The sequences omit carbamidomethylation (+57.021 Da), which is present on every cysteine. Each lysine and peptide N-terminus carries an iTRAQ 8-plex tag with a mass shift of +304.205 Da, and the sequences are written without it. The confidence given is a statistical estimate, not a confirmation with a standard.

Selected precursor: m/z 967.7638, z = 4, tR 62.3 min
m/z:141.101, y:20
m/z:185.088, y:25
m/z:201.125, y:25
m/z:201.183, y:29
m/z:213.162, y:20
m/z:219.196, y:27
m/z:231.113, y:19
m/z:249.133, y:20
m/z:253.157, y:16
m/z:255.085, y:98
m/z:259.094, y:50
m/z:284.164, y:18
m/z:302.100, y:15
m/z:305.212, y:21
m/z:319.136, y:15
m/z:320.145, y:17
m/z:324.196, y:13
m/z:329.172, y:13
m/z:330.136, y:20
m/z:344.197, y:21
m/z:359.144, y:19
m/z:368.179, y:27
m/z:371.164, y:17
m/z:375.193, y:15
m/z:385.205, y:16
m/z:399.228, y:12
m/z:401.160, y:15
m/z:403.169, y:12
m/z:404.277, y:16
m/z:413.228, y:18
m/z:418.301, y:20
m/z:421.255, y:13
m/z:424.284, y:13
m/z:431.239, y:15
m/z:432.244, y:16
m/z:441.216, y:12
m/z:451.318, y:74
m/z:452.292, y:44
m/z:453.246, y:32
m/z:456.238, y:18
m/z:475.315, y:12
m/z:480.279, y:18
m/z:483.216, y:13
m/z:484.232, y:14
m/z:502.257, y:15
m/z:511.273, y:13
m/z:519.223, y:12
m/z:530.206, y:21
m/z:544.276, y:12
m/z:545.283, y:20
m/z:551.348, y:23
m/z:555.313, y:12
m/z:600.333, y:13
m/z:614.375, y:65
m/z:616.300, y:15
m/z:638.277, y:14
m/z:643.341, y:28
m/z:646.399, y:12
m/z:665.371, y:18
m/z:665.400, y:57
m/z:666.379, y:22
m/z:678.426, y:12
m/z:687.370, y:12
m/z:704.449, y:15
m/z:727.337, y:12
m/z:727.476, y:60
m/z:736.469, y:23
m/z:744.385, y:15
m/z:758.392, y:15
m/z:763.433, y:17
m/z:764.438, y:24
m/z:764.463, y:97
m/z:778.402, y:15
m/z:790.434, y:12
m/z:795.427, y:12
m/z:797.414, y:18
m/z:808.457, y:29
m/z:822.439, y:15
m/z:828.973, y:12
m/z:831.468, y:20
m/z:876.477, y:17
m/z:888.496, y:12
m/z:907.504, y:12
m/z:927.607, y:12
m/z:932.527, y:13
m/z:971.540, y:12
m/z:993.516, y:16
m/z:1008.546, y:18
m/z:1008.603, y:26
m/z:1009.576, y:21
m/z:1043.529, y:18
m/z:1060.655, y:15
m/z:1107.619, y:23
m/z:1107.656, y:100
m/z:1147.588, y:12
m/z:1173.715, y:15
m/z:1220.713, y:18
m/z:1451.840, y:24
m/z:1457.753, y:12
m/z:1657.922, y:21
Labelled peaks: 451.318 -> y1, 614.375 -> y2, 727.476 -> y3, 927.607 -> y5, 778.402 -> y11^2, 888.496 -> y13^2, 452.292 -> b1, 551.348 -> b2, 665.400 -> b3, 764.463 -> b4, 1008.603 -> b6, 1107.656 -> b7, 1220.713 -> b8, 424.284 -> a1, 736.469 -> a4, 302.100 -> GED internal, 344.197 -> VPF internal, 399.228 -> VIAD internal, 643.341 -> PFVIAD internal, 305.212 -> cleaved tag
Peptide: FVNVPFVIADATTLTQAGYVGEDVESILYK (prob. 0.90)
Modifications: only the fixed ones; Elemental formula: C165[13C]14H279N39[15N]2O53; Calculated mass: 3867.0807 Da; Mass error: -14.1 ppm; Share of listed intensity explained: 33%; Stretches of unproven order: P5-F6, A9-A17, G18-Y19, V20-E25, S26-I27

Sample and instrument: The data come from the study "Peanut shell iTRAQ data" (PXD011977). The sample derives from Arachis hypogaea. Sample conditions: run type: fraction series; material: shell; extract: high-pH reversed-phase peptide fraction; itraq channels: mixed treatment conditions. Proteins were proteolysed with trypsin. Instrument = TripleTOF 5600.